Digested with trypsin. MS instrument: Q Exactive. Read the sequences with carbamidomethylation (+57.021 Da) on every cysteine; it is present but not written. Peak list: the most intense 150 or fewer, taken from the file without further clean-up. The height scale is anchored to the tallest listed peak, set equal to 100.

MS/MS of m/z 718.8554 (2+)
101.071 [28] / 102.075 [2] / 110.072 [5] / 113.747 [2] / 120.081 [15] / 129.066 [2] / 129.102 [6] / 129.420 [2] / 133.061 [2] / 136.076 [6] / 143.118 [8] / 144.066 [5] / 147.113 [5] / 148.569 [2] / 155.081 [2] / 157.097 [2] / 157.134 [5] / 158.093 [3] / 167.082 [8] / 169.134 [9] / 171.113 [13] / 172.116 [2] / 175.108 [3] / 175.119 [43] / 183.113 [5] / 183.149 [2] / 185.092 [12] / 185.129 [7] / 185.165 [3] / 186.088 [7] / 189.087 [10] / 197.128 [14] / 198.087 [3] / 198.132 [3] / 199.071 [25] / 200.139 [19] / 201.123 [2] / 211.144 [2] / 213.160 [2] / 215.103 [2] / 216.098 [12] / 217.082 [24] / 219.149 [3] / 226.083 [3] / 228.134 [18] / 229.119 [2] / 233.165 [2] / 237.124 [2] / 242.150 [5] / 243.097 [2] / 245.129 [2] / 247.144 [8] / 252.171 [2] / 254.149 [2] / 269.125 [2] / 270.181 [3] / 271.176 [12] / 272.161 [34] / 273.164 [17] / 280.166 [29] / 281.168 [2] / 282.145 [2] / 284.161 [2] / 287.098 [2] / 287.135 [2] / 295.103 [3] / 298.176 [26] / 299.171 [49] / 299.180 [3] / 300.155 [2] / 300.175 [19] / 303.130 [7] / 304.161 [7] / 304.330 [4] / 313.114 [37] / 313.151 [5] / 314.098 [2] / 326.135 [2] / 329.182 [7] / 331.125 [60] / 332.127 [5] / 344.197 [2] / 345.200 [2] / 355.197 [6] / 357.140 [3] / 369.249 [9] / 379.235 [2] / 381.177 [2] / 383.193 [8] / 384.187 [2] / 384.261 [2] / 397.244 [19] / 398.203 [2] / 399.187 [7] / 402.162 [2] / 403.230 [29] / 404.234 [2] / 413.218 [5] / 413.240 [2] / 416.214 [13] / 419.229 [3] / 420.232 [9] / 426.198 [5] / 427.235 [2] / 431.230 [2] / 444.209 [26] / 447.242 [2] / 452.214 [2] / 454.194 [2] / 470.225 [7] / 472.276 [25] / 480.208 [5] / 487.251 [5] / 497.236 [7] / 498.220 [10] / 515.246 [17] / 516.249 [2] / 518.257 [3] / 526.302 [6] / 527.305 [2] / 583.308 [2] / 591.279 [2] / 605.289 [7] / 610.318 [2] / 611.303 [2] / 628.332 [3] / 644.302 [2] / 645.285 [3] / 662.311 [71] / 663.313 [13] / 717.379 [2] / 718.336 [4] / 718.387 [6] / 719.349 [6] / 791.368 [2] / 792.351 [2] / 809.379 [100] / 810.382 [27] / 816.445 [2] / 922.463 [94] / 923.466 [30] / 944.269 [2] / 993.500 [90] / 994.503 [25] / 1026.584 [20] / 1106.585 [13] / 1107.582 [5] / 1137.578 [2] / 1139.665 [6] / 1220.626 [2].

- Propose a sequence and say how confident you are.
  DTNLALFGSDVER (confident, 99%)

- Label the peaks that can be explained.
  175.119 y1, 304.161 y2, 403.230 y3, 518.257 y4, 605.289 y5, 662.311 y6, 809.379 y7, 922.463 y8, 993.500 y9, 1106.585 y10, 1220.626 y11, 217.082 b2, 331.125 b3, 444.209 b4, 515.246 b5, 628.332 b6, 158.093 y1-NH3, 287.135 y2-NH3, 644.302 y6-H2O, 645.285 y6-NH3, 791.368 y7-H2O, 792.351 y7-NH3, 199.071 b2-H2O, 313.114 b3-H2O, 314.098 b3-NH3, 426.198 b4-H2O, 497.236 b5-H2O, 498.220 b5-NH3, 610.318 b6-H2O, 611.303 b6-NH3, 189.087 a2, 303.130 a3, 416.214 a4, 487.251 a5, 157.134 int(LA-CO), 185.129 int(LA), 198.087 int(TN-H2O), 200.139 int(NL-CO), 201.123 int(VE-CO), 215.103 int(DV), 216.098 int(TN), 228.134 int(NL), 229.119 int(VE), 299.171 int(NLA), 329.182 int(TNL), 120.081 imm F, 300.175 int(NLA) iso1, 332.127 b3 iso1, 404.234 y3 iso1, 516.249 b5 iso1, 663.313 y6 iso1, 810.382 y7 iso1, 923.466 y8 iso1, 994.503 y9 iso1, 1107.582 y10 iso1

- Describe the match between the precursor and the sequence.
  Since the calculated m/z is 718.8544, the error works out to +1.3 ppm.